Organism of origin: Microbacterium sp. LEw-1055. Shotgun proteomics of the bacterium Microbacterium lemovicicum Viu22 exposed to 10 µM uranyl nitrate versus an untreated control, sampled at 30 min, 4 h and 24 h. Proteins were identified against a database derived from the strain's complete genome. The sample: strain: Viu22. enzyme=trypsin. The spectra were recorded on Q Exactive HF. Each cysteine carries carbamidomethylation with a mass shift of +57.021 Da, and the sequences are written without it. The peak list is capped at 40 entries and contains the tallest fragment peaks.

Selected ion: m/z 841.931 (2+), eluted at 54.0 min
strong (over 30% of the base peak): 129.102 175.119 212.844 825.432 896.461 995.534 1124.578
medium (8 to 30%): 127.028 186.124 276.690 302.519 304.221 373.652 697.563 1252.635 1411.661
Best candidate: KGSGTQEVATTMAFVR
ID confidence: fairly confident, 90%
Mods: none
Molecular formula: C71H119N21O24S
Bond coverage: 7 of 15
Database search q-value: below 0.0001
Residues the ladder does not order: K1-G2, S3-T5, T10-V15
Fragment annotation: 175.119 y_1 +R | 825.432 y_7 | 896.461 y_8 +A | 995.534 y_9 +V | 1124.578 y_10 +E | 1252.635 y_11 +Q | 186.124 b_2 +KG